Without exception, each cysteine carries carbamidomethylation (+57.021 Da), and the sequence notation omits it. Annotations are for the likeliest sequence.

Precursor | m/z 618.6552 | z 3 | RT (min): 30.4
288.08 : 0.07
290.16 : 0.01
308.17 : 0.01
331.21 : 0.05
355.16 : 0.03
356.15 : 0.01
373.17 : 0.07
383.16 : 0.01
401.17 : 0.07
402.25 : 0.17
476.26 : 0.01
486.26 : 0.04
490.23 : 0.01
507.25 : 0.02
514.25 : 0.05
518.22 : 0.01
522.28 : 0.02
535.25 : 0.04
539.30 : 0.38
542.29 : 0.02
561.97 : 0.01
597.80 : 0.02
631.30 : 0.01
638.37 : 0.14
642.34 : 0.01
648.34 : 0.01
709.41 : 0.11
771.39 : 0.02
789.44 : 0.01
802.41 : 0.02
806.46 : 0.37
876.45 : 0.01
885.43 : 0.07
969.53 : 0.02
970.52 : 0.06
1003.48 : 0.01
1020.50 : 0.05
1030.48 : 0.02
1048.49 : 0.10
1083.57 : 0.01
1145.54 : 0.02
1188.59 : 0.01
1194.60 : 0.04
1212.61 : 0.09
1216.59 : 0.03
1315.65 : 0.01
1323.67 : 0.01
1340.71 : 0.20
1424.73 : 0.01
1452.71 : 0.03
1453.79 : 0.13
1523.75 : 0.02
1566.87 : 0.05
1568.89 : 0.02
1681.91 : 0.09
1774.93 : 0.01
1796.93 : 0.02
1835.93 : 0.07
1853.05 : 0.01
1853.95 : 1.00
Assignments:
y3: 331.21
y4: 402.25
y5: 539.30
y6: 638.37
y7: 709.41
y8: 806.46
y9: 969.53
y10: 1083.57
y10^2: 542.29
y11: 1212.61
y12: 1340.71
y13: 1453.79
y14: 1566.87
y15: 1681.91
y16: 1796.93
b3: 288.08
b4: 401.17
b5: 514.25
b6: 642.34
b7: 771.39
b8: 885.43
b9: 1048.49
b10: 1145.54
b11: 1216.59
b12: 1315.65
b13: 1452.71
b14: 1523.75
y5-NH3: 522.28
y8-NH3: 789.44
y11-H2O: 1194.60
y11-H2O^2: 597.80
y12-NH3: 1323.67
b4-H2O: 383.16
b9-H2O: 1030.48
a4: 373.17
a5: 486.26
a9: 1020.50
a11: 1188.59
precursor: 1853.95
int(AVH): 308.17
int(PAVHA): 476.26
int(KENY): 535.25
Best match: GDDLLKENYPAVHAVGR
Confidence: firm
Modified residues: none
Chemical formula: C81H128N24O26
Monoisotopic mass: 1852.9432 Da
Mass error: +0.3 ppm
Matched intensity: 91%
Backbone bonds with an ion: 14 of 16
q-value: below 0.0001
Organism: Caulobacter vibrioides

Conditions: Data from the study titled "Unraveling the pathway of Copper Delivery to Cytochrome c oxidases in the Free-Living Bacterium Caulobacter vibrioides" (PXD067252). Taxon: Caulobacter vibrioides NA1000. The protease here was trypsin. Measurements were performed with timsTOF Pro as the instrument.